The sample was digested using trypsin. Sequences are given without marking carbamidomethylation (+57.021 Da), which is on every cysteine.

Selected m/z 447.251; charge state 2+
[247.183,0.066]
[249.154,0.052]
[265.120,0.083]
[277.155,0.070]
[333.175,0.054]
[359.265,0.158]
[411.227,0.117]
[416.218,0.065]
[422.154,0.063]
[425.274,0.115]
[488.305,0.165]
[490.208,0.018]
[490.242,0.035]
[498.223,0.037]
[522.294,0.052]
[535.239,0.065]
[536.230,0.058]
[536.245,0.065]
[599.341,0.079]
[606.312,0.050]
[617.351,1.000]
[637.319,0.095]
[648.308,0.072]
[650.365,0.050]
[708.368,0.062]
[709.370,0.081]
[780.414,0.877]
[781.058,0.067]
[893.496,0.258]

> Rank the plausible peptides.
LYEELVK (confidence 0.99)

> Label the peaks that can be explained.
mz,ion
359.265,y3
488.305,y4
617.351,y5
780.414,y6
277.155,b2
535.239,b4
599.341,y5-18
893.496,precursor
422.154,internal YEE

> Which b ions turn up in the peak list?
b2 and b4.

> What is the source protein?
Signal recognition particle subunit SRP72 (LOC104220265, A0A1U7W553, Nicotiana sylvestris), residues 486 to 492; the same sequence is also encoded elsewhere (other genes: 2).